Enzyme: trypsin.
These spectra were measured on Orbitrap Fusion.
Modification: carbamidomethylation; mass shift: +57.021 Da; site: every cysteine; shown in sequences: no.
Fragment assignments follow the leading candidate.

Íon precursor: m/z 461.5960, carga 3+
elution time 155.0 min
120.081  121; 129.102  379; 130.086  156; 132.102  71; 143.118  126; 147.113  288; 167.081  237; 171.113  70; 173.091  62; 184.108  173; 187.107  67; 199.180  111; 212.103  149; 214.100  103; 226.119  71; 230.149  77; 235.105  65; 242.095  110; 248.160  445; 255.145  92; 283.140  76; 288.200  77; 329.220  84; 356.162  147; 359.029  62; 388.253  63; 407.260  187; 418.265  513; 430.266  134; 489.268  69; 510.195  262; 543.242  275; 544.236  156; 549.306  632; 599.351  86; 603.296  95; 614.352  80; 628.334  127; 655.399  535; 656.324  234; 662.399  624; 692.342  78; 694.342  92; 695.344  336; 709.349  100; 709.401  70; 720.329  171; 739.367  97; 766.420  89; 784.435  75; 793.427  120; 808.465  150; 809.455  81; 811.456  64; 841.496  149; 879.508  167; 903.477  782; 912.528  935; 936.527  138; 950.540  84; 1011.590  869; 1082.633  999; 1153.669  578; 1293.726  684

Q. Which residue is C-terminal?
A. Residue: lysine (K).

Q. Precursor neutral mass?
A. Evaluating 3 × (m/z − 1.00728) gives 1381.766 Da.

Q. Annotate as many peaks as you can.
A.
y(1)-H2O	129.10
y(1)-NH3	130.09
y(1)	147.11
y(2)-NH3	187.11
b(3)-H2O	212.10
b(4)-H2O	283.14
y(4)	388.25
b(11)-H2O²⁺	489.27
y(6)	614.35
y(8)	841.50
y(9)	912.53
y(10)	1011.59
y(11)	1082.63
y(12)	1153.67
y(14)-H2O	1293.73

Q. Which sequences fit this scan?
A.
1. AGTAAVAARPELAGK	high

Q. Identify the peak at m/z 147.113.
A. The ion observed at m/z 147.113 is y(1). It represents the last residue (K), charge 1+.

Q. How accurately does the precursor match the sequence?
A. The deviation from the calculated m/z of 461.5965 is -1.1 ppm.

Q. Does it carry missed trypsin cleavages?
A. Count: 0.

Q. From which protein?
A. Cysteine synthase (cysK, A0A2I1I0L8), residues 272 to 286; number of other genes with the same peptide: 2.